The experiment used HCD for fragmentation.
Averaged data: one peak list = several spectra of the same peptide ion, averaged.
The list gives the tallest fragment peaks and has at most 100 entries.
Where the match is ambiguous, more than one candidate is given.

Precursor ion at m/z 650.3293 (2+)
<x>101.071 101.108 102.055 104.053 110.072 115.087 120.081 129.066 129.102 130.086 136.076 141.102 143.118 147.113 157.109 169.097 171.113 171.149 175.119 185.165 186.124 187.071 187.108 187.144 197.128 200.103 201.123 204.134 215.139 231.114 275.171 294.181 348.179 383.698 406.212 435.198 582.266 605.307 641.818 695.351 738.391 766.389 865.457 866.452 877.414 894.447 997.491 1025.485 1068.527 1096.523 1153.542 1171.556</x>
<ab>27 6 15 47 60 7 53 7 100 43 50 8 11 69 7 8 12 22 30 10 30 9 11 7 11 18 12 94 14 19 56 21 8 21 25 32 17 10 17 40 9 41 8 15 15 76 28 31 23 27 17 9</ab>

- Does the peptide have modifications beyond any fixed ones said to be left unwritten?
  No, there is none to report.

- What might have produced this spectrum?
  RYDFLAQMAGK [near certain]

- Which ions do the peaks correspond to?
  Imm-Q (101.071); Imm-K (101.108); Imm-M (104.053); Imm-F (120.081); int(AG) (129.066); y1-H2O (129.102); y1-NH3 (130.086); Imm-Y (136.076); y1 (147.113); y2-H2O (186.124); y2-NH3 (187.108); int(AQ) (200.103); y2 (204.134); y3 (275.171); b5^2 (348.179); b6^2 (383.698); y4 (406.212); b3 (435.198); b4 (582.266); y6 (605.307); precursor-NH3^2 (641.818); b5 (695.351); a6 (738.391); b6 (766.389); y8 (865.457); a7 (866.452); b7-NH3 (877.414); b7 (894.447); a8 (997.491); b8 (1025.485); a9 (1068.527); b9 (1096.523); b10 (1153.542)

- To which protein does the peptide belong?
  Probable pyruvate-flavodoxin oxidoreductase (ydbK, P52647), residues 1157 to 1167.

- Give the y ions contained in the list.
  y1, y2, y3, y4, y6 and y8.

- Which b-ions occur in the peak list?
  b3, b4, b5, b6, b7, b8, b9 and b10.

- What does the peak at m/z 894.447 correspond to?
  That's b7 at m/z 894.447, in other words the first 7 residues (RYDFLAQ), charge 1+.